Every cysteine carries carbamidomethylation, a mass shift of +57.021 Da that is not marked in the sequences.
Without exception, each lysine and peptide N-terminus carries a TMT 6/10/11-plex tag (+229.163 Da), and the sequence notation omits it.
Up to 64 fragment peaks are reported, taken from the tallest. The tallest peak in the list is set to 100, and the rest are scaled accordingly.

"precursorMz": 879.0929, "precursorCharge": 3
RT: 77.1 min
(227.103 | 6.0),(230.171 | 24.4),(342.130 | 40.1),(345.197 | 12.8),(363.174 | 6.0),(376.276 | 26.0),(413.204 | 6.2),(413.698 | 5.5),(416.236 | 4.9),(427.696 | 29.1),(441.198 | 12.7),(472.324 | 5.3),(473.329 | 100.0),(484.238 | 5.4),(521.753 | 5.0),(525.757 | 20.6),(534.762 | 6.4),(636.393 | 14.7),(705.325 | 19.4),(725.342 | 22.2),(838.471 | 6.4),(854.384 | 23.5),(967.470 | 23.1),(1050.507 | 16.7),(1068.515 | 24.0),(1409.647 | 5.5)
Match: DAHGDEITPEDVMSAAMYPK
Match confidence: 99%
Chemical formula: C108[13C]8H181N25[15N]2O38S2
Matched intensity: 95%
Cleavages seen: 11 of 19
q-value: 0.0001
Stretches of unproven order: H3-D5, P9-D11, V12-A15, A16-M17
Marked peaks: 227.103 int PE, 230.171 intact tag, 342.130 int PED, 345.197 b1, 363.174 b5 2+, 376.276 y1, 416.236 b2, 427.696 b6 2+, 441.198 int PEDV, 473.329 y2, 484.238 b7 2+, 525.757 b8-H2O 2+, 534.762 b8 2+, 636.393 y3, 705.325 b11 2+, 725.342 b5, 838.471 y5, 854.384 b6, 967.470 b7, 1050.507 b8-H2O, 1068.515 b8, 1409.647 b11

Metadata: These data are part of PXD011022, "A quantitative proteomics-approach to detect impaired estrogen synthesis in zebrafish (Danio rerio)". In terms of species, the sample is from Danio rerio. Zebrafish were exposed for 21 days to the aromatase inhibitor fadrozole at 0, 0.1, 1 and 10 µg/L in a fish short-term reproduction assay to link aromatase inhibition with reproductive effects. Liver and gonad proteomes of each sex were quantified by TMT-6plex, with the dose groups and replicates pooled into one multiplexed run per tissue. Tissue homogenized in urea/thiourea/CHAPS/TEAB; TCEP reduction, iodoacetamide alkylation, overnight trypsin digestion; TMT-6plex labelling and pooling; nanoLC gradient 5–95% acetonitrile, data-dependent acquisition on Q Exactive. Experimental condition: material: liver; time: 21 days exposure. The protease here was trypsin. Mass spectrometer: Q Exactive.